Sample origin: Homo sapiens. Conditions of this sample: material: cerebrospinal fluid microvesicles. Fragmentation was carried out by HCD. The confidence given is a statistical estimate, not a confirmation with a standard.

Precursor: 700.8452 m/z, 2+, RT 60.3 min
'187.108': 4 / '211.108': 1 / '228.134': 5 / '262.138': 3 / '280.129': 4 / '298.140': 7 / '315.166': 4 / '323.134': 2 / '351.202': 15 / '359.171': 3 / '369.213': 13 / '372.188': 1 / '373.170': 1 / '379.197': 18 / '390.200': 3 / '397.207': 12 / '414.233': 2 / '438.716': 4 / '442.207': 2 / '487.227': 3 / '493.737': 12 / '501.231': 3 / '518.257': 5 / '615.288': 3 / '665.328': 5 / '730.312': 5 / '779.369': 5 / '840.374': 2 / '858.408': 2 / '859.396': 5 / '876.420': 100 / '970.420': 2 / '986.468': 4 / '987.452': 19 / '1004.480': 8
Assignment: [-17.0265]-QVSVQPNFQQDK
Confidence: near certain, 99%
Molecular formula: C61H93N17O21; Mass error: +1.9 ppm; Intensity explained: 92%; Measured neutral mass: 1399.676 Da; Order taken from the database: Q1-V2, D11-K12
Interpreted peaks:
'187.108': 4 internal VS / '211.108': 1 b2 / '228.134': 5 internal VQ / '262.138': 3 y2 / '280.129': 4 b3-H2O / '298.140': 7 b3 / '315.166': 4 internal SVQ / '323.134': 2 unassigned / '351.202': 15 unassigned / '359.171': 3 internal PNF / '369.213': 13 a4 / '372.188': 1 y3-H2O / '373.170': 1 y3-NH3 / '379.197': 18 b4-H2O / '390.200': 3 y3 / '397.207': 12 b4 / '414.233': 2 internal VSVQ / '438.716': 4 y7 2+ / '442.207': 2 unassigned / '487.227': 3 internal QPNF / '493.737': 12 y8-H2O 2+ / '501.231': 3 y4-NH3 / '518.257': 5 y4 / '615.288': 3 internal PNFQQ / '665.328': 5 y5 / '730.312': 5 internal PNFQQD / '779.369': 5 y6 / '840.374': 2 unassigned / '858.408': 2 y7-H2O / '859.396': 5 y7-NH3 / '876.420': 100 y7 / '970.420': 2 unassigned / '986.468': 4 y8-H2O / '987.452': 19 y8-NH3 / '1004.480': 8 y8